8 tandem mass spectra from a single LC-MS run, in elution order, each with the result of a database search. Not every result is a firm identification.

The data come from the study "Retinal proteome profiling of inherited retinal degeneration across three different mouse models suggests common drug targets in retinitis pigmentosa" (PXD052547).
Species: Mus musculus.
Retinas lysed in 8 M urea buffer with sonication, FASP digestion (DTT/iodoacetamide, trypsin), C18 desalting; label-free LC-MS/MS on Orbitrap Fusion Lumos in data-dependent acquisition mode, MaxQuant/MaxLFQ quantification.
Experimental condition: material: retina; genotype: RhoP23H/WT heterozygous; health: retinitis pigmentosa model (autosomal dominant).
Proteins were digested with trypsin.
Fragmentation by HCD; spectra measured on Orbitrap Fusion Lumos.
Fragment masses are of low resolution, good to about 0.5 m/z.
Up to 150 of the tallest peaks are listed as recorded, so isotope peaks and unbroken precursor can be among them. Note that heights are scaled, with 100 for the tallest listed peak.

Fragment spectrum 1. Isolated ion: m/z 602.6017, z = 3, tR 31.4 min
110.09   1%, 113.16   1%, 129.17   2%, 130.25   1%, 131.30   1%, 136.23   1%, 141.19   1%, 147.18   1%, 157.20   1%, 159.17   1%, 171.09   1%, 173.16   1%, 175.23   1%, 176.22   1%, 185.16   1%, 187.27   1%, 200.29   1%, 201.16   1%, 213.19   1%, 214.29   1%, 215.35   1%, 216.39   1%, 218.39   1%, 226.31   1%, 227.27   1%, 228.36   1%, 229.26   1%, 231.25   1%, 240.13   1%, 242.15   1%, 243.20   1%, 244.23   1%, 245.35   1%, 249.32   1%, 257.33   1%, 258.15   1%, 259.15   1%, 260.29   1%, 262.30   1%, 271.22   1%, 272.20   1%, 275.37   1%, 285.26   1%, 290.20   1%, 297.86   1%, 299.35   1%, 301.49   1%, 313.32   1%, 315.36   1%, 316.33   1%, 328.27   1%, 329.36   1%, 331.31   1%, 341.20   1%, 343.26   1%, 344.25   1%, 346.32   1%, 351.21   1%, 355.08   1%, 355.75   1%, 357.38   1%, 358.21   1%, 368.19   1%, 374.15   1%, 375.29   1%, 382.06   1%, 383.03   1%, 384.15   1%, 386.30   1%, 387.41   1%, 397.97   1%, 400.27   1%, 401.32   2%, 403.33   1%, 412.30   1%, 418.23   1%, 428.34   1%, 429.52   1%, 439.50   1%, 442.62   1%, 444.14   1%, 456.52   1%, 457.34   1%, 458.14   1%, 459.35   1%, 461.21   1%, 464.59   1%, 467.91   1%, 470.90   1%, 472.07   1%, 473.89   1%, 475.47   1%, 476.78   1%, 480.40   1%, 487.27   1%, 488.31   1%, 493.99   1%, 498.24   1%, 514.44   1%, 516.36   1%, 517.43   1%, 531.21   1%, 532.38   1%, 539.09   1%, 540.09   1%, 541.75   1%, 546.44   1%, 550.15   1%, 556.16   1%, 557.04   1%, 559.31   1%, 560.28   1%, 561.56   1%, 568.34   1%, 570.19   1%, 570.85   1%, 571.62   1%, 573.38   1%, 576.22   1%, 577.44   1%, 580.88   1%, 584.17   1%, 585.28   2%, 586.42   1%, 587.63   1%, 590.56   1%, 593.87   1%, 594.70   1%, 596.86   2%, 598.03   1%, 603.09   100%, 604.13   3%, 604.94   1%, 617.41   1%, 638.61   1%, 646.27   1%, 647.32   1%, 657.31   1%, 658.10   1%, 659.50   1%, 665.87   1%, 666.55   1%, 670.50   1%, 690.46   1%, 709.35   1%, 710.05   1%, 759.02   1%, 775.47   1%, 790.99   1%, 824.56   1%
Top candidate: GTDDSPKN(deam)SQEDLQDR, probability 55%; else GTDDSPKNSQ(deam)EDLQDR, probability 40%
The fragments leave the site open.
Measured neutral mass: 1804.783 Da
Fragment ions under the best match: 175.23 [y1 +R], 290.20 [y2 +D], 418.23 [y3 +Q], 531.21 [y4 +L], 646.27 [y5 +D], 775.47 [y6 +E], 617.41 [y10²⁺], 665.87 [y11²⁺ +P], 824.56 [y14²⁺ +DDS], 159.17 [b2 +GT], 596.86 [prec-H2O³⁺], 532.38 [y4+i], 647.32 [y5+i]

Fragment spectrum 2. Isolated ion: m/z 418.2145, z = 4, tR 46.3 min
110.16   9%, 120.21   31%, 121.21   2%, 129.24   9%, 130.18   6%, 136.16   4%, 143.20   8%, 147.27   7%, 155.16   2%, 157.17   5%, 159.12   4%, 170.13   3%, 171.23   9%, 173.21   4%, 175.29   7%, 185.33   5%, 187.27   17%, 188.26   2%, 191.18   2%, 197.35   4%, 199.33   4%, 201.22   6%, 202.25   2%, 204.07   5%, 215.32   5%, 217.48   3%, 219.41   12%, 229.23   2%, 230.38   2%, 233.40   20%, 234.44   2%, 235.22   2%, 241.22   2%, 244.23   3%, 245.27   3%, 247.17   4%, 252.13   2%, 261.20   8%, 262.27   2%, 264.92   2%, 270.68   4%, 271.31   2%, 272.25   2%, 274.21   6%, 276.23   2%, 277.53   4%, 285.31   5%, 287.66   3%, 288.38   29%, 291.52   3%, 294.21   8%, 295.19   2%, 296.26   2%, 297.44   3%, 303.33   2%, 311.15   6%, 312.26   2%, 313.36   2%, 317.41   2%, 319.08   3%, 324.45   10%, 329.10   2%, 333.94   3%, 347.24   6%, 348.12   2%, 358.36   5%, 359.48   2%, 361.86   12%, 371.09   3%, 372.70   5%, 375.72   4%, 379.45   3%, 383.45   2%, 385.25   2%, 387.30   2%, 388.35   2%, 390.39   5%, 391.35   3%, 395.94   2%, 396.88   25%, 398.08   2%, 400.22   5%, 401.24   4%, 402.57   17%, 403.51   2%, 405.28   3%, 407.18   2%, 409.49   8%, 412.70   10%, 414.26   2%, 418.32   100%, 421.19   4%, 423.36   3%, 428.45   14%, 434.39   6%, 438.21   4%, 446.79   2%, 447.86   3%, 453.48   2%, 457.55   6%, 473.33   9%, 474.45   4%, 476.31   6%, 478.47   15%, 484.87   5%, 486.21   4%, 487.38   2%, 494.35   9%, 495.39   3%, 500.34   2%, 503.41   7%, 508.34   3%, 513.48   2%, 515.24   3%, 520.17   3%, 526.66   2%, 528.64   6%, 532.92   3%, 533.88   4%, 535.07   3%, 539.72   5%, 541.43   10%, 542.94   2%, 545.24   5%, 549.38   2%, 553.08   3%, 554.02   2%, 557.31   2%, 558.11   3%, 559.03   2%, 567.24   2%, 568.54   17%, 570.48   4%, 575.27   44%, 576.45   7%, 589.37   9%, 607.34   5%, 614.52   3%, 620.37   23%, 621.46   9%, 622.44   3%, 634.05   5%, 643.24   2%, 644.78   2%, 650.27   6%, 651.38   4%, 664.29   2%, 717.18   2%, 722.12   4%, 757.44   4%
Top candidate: HWPFM(ox)VVNDAGRPK, probability 85%
Precursor mass error: +5.6 ppm
Measured neutral mass: 1668.829 Da
Fragment ions: 147.27 [y1 +K], 244.23 [y2 +P], 400.22 [y3 +R], 757.44 [y7], 428.45 [y8²⁺ +V], 478.47 [y9²⁺ +V], 421.19 [b3 +HWP], 358.36 [b5²⁺ +FM(ox)], 607.34 [b10²⁺], 120.21 [imm(F)], 159.12 [imm(W)]

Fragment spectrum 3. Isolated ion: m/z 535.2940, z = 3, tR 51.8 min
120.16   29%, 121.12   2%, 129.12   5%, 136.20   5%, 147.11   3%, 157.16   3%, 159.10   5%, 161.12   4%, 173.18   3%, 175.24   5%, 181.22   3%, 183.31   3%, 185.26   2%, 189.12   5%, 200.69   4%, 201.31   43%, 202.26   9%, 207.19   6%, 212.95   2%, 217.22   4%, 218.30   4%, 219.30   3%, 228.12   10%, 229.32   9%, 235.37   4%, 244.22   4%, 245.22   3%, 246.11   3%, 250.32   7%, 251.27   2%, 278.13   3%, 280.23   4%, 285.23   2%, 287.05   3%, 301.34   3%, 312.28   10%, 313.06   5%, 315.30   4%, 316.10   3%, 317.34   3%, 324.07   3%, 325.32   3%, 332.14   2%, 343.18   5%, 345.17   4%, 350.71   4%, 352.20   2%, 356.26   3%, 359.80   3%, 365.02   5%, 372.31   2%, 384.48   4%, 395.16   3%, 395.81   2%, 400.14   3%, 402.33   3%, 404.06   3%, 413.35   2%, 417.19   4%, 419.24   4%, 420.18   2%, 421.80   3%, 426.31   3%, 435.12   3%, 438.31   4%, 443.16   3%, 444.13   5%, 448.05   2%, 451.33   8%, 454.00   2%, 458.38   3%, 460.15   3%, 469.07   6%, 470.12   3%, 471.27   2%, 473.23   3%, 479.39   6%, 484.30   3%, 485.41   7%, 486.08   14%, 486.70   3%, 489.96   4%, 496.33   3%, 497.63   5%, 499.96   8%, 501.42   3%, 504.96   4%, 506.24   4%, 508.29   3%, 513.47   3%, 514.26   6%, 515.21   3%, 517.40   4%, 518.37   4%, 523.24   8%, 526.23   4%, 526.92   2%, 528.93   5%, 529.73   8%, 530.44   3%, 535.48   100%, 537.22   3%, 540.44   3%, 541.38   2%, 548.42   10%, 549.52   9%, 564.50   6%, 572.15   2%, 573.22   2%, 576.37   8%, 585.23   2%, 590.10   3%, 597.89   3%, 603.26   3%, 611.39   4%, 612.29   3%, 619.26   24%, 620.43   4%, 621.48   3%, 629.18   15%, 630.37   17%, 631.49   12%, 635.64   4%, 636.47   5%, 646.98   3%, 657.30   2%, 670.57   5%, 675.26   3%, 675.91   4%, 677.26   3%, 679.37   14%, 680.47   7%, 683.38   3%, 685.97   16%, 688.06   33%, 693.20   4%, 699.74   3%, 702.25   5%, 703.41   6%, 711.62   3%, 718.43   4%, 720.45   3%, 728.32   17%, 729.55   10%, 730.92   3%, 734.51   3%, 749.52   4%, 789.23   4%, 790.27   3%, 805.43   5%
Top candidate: TSGVVQGVASVAEK(carb)TK, probability 85%
Precursor mass error: +1.5 ppm
Measured neutral mass: 1602.860 Da
Fragment ions: 147.11 [y1 +K], 419.24 [y3 +K(carb)T], 548.42 [y4 +E], 619.26 [y5 +A], 718.43 [y6 +V], 805.43 [y7 +S], 630.37 [y12²⁺], 189.12 [b2 +TS], 345.17 [b4 +GV], 629.18 [b7 +VQG], 728.32 [b8 +V], 528.93 [b12²⁺], 161.12 [a2], 620.43 [y5+i]

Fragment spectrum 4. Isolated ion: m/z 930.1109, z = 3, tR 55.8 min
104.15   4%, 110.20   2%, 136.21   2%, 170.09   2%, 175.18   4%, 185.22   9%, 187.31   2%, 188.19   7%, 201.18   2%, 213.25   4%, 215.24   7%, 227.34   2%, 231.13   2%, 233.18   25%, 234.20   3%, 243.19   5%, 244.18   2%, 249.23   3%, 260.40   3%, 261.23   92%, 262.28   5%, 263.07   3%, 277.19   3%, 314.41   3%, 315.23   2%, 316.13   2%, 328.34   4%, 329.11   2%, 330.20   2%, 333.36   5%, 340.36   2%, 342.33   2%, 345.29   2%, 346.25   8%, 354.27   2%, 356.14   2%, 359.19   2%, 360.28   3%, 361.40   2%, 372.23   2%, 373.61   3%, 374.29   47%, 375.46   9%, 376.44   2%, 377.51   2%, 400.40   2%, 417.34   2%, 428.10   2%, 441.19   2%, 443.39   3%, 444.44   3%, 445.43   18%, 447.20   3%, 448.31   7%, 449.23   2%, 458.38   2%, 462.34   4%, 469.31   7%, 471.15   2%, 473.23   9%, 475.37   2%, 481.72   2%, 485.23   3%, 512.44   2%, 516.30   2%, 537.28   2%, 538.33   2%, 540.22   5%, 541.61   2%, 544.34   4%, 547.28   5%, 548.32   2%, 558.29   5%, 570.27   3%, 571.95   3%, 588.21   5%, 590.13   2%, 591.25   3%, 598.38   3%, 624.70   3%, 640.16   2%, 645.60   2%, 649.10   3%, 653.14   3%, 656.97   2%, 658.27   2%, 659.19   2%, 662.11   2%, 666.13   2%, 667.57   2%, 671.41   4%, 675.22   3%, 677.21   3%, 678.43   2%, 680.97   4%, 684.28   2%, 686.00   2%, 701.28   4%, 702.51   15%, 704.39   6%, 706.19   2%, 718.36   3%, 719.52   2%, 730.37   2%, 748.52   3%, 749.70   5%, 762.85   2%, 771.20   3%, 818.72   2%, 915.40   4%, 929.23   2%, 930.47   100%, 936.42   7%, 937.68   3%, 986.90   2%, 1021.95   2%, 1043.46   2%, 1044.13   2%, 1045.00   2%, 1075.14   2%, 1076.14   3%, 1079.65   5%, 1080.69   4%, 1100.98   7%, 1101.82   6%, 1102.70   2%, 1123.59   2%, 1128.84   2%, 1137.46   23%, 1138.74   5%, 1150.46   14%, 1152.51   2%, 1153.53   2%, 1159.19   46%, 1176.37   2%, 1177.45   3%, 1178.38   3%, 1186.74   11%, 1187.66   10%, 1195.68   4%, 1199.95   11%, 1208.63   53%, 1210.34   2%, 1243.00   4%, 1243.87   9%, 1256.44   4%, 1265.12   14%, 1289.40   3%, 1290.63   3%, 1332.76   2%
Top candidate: no peptide assigned
Measured neutral mass: 2787.311 Da

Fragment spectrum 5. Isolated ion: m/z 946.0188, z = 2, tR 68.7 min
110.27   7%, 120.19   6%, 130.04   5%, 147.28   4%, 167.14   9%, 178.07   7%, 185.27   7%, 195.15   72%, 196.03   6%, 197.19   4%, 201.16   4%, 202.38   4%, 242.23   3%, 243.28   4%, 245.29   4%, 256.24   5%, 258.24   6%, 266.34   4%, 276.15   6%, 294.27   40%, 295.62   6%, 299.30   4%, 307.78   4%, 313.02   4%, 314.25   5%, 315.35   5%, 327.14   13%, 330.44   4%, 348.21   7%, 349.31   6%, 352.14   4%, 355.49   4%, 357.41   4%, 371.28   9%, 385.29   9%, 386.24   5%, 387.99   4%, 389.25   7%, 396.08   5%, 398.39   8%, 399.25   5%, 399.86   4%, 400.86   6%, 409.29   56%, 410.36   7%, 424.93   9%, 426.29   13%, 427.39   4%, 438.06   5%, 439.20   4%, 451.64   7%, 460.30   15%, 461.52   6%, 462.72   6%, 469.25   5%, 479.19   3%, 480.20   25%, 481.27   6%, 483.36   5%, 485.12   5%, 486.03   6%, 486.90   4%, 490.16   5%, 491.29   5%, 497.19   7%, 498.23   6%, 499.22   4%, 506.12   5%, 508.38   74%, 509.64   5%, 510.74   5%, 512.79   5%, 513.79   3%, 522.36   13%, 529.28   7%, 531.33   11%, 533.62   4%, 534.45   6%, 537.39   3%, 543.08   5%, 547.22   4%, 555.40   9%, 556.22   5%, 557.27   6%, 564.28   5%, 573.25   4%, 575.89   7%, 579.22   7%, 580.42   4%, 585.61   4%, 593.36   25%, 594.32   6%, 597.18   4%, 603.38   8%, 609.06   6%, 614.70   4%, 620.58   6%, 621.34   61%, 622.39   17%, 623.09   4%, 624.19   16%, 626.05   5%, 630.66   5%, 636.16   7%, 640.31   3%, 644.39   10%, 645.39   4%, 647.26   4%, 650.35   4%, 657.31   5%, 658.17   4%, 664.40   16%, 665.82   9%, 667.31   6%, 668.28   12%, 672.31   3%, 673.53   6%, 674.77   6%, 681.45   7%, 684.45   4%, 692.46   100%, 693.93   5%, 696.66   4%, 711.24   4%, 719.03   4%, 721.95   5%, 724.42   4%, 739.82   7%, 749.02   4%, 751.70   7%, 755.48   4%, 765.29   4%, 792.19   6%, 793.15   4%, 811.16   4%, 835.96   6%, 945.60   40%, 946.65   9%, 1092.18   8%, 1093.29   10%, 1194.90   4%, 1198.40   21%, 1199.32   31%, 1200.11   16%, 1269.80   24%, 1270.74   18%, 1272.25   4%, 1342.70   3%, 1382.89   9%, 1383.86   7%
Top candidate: GHVDVLAPTVQELAALEK with an M+1 precursor, probability 45%; else GHVDVLAPTVQ(deam)ELAALEK, probability 40%
Either deamidation, or the instrument picked a heavier isotope.
Measured neutral mass: 1890.023 Da (M+1 peak)
Fragment ions under the best match: 147.28 [y1 +K], 389.25 [y3 +LE], 460.30 [y4 +A], 531.33 [y5 +A], 644.39 [y6 +L], 1269.80 [y12], 1382.89 [y13 +L], 195.15 [b2 +GH], 294.27 [b3 +V], 409.29 [b4 +D], 508.38 [b5 +V], 621.34 [b6 +L], 692.46 [b7 +A], 258.24 [y2-H2O], 371.28 [y3-H2O], 755.48 [y7-H2O], 603.38 [b6-H2O], 167.14 [a2], 593.36 [a6], 664.40 [a7], 410.36 [b4+i], 622.39 [b6+i], 645.39 [y6+i], 1270.74 [y12+i], 1383.86 [y13+i]

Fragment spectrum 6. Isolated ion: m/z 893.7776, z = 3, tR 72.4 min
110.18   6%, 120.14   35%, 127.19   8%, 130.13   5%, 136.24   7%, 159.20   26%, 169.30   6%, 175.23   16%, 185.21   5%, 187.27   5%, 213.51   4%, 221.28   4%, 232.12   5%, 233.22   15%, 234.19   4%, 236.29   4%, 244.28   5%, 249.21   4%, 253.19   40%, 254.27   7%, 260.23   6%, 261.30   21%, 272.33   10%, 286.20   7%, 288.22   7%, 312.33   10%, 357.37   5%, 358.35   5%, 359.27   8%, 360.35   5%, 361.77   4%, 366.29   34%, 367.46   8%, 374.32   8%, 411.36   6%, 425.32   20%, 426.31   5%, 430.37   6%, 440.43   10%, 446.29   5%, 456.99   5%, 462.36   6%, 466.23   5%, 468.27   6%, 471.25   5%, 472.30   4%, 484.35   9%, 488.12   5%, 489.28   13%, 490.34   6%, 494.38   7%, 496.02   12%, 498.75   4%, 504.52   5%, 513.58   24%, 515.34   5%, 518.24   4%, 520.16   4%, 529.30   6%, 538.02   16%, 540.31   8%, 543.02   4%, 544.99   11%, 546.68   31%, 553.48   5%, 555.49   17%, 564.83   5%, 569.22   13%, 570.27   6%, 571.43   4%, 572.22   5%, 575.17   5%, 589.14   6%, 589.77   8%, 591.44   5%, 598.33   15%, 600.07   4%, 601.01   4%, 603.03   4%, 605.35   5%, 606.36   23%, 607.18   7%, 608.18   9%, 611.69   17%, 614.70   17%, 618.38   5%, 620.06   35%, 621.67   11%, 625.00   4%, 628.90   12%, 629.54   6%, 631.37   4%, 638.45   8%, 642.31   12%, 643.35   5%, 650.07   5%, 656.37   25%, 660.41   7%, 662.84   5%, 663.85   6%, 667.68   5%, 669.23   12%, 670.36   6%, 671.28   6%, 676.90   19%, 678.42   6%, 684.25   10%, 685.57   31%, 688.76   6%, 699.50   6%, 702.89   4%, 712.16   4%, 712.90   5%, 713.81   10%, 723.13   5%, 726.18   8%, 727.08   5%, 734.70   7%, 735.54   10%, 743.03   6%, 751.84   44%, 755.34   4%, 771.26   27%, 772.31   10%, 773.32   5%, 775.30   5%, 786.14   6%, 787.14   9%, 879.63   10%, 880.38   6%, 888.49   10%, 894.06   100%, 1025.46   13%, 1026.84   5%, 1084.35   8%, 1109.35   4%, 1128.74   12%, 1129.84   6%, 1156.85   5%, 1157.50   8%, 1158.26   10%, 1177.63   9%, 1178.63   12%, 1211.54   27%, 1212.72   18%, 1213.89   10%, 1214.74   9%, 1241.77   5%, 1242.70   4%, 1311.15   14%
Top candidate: no reliable match
Measured neutral mass: 2678.311 Da

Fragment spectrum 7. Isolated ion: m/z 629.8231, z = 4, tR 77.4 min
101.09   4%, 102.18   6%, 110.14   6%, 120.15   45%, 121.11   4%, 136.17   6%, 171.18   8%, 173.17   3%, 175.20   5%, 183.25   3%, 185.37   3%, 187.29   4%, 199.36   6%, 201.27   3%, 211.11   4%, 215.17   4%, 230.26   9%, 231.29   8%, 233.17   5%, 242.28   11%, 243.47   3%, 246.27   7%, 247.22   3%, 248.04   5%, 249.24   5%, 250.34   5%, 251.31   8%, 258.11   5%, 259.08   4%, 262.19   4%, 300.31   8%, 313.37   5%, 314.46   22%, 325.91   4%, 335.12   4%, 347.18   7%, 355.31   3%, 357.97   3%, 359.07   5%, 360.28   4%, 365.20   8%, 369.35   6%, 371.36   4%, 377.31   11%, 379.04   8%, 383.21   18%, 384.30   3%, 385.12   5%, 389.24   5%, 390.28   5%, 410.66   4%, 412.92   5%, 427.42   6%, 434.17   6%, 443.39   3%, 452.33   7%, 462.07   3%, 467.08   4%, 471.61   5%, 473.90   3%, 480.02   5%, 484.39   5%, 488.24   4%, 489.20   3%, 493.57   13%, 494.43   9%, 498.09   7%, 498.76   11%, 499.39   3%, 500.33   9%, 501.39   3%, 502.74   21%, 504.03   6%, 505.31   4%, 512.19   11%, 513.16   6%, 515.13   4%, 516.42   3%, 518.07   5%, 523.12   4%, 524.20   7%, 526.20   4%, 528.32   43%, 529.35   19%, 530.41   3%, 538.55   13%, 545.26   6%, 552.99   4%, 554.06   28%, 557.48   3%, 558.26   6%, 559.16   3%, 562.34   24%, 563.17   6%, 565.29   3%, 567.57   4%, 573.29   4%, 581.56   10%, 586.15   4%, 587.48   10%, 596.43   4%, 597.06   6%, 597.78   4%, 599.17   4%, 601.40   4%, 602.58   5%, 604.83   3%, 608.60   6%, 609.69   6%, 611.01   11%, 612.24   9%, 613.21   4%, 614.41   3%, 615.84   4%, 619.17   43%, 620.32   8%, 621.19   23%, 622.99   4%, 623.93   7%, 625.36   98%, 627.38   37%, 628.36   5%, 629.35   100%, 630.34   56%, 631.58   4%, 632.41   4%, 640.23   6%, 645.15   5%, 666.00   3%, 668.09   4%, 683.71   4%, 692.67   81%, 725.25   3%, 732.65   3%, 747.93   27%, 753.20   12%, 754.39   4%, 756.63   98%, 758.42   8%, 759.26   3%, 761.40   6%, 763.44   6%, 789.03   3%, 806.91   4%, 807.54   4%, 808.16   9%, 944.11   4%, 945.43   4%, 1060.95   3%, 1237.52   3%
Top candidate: HLNYVEFTQFLQELQLEHAR with an M+1 precursor, probability 65%; else HLNYVEFTQ(deam)FLQELQLEHAR, probability 10%; else HLNYVEFTQFLQ(deam)ELQLEHAR, probability 5%
Measured neutral mass: 2515.263 Da (M+1 peak)
Fragment ions under the best match: 175.20 [y1 +R], 246.27 [y2 +A], 383.21 [y3 +H], 512.19 [y4 +E], 625.36 [y5 +L], 753.20 [y6 +Q], 377.31 [y6²⁺], 562.34 [y9²⁺ +QEL], 619.17 [y10²⁺ +L], 692.67 [y11²⁺ +F], 756.63 [y12²⁺ +Q], 538.55 [y13³⁺ +T], 587.48 [y14³⁺ +F], 251.31 [b2 +HL], 365.20 [b3 +N], 528.32 [b4 +Y], 627.38 [b5 +V], 314.46 [b5²⁺], 379.04 [b6²⁺ +E], 502.74 [b8²⁺ +FT], 500.33 [a4], 498.76 [y8²⁺ or y12-H2O³⁺], 120.15 [imm(F)], 136.17 [imm(Y)], 384.30 [y3+i], 529.35 [b4+i], 628.36 [b5+i], 754.39 [y6+i]

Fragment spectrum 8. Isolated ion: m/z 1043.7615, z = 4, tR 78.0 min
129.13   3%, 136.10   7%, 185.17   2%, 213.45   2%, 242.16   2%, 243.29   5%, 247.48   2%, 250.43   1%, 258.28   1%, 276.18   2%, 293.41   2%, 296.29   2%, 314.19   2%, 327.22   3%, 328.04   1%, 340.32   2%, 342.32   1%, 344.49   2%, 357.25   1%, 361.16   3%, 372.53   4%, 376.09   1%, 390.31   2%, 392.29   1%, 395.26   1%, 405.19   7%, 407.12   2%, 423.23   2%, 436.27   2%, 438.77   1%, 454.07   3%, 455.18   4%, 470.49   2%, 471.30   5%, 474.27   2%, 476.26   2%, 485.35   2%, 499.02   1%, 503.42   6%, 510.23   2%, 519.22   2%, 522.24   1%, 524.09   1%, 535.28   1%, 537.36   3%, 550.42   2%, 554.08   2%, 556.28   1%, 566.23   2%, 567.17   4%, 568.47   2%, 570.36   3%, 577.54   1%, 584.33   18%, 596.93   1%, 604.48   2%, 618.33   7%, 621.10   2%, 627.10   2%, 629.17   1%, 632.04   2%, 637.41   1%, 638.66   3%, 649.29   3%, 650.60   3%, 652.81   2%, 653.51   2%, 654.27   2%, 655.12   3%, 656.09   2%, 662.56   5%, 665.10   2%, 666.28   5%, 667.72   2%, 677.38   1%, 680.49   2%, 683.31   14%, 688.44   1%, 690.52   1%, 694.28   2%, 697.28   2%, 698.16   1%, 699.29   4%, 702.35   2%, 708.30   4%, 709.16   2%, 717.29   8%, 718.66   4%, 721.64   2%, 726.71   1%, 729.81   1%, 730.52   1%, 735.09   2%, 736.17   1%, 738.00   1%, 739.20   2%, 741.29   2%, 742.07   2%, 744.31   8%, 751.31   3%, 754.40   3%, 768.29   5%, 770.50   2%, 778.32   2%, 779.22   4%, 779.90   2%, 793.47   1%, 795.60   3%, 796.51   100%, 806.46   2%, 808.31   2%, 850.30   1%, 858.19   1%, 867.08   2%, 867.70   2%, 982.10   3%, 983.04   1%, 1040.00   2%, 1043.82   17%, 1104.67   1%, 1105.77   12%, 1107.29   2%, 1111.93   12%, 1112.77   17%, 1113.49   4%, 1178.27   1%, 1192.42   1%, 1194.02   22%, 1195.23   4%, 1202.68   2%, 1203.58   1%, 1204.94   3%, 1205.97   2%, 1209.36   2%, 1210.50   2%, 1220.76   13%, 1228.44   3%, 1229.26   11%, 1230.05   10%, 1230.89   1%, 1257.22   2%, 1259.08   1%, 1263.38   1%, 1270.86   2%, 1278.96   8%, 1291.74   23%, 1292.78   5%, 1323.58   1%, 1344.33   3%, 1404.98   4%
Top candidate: KLYPSESYLQ(deam)NYEVAYPDC(cam)SPVHLISEASLVDLNTR, probability 25%; else KLYPSESYLQN(deam)YEVAYPDC(cam)SPVHLISEASLVDLNTR, probability 20%; else KLYPSESYLQNYEVAYPDC(cam)SPVHLISEASLVDLNTR with an M+1 precursor, probability 20%
Measured neutral mass: 4171.017 Da
Fragment ions under the best match: 503.42 [y4], 618.33 [y5 +D], 717.29 [y6 +V], 1111.93 [y20²⁺], 1194.02 [y21²⁺ +Y], 796.51 [y21³⁺], 1229.26 [y22²⁺ +A], 405.19 [b3 +KLY], 744.31 [b12²⁺], 699.29 [y6-H2O], 136.10 [imm(Y)]